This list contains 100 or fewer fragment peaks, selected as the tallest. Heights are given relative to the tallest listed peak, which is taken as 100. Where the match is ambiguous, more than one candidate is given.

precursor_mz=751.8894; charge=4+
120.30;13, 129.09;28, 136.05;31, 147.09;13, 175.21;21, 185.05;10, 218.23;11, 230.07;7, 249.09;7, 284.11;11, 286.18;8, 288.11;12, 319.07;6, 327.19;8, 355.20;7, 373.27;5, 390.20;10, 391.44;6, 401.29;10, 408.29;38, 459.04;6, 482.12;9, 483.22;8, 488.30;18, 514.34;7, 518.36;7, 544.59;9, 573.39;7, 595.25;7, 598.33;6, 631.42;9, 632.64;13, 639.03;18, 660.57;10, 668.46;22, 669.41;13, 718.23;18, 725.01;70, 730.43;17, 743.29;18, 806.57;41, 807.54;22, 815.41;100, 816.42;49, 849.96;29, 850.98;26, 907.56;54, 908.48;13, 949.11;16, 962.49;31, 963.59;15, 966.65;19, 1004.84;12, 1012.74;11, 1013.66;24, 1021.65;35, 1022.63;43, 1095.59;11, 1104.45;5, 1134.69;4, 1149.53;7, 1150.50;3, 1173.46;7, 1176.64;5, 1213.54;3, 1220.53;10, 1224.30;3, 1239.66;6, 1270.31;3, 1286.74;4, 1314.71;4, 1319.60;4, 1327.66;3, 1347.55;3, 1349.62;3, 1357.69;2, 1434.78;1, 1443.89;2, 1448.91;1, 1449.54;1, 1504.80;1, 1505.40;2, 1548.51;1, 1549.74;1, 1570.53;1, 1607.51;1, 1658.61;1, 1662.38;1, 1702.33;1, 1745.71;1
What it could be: {"ASVSTRKPQGPPEIYSDTQFPSLQATAK": "very strong"}
Elemental formula: C132H210N36O44
Calculated mass: 3003.5302 Da
Matched intensity: 59%
Cleavages seen: 16 of 27
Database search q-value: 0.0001
Order taken from the database: A1-K7, P8-E13
Labelled peaks:
mz,ion
129.09,y1-H2O
136.05,Imm-Y
147.09,y1
218.23,y2
230.07,a3
319.07,y3
327.19,b4-H2O
373.27,y4-NH3
390.20,y4
408.29,y8²⁺
482.12,y9²⁺
518.36,y5
631.42,y6
639.03,b18³⁺
668.46,b13²⁺
718.23,y7
725.01,b14²⁺
730.43,b7
806.57,b15²⁺
815.41,y8
816.42,y8 isotope
849.96,b16²⁺
907.56,b17²⁺
962.49,y9
963.59,y9 isotope
1012.74,b10 or b19-H2O²⁺
1021.65,b19²⁺
1095.59,b20²⁺
1173.46,y11-H2O

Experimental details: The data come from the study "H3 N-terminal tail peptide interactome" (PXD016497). Sampled organism(s): Xenopus laevis. Conditions of this sample: material: egg extract; extract: biotinylated H3.3 N-terminal tail peptide pull-down, streptavidin beads. Cleavage enzyme: trypsin. Instrument and fragmentation method: Orbitrap Fusion, HCD. MS2 resolution: low (0.5 m/z tolerance).